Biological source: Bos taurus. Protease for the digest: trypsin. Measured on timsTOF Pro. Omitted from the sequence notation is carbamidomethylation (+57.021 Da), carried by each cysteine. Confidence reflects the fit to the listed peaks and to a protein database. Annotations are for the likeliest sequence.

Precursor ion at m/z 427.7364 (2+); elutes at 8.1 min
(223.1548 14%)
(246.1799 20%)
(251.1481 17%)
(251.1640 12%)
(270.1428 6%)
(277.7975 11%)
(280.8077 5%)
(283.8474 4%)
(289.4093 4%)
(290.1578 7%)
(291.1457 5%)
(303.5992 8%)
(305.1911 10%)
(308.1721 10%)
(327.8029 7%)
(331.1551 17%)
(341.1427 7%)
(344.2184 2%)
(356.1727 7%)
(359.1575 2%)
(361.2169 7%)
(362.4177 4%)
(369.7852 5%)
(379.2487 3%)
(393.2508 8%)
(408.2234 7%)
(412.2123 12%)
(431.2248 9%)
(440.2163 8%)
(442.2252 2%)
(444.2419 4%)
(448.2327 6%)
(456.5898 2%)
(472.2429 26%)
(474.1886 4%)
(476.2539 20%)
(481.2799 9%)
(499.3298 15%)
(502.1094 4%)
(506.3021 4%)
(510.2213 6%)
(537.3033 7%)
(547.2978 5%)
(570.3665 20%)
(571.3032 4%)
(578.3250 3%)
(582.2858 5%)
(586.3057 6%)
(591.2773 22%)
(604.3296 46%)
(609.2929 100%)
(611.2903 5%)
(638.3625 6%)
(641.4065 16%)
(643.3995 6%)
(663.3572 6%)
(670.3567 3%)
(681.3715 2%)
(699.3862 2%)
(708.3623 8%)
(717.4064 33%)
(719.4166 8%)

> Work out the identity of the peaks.
b6: 609.2929
y6: 604.3296
y7: 717.4064
b6-H2O: 591.2773
b5-H2O: 476.2539
y2: 246.1799
b2: 251.1481
a2: 223.1548
b3: 308.1721
b7: 708.3623
b3-H2O: 290.1578
y4: 448.2327
y6-H2O: 586.3057
y5: 547.2978
y7-H2O: 699.3862

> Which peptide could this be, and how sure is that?
1. HLGVSDVK [very high]

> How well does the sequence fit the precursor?
Taking 427.7402 as the calculated m/z, the error equals -8.8 ppm.

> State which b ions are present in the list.
b2, b3, b6 and b7.

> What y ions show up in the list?
y2, y4, y5, y6 and y7.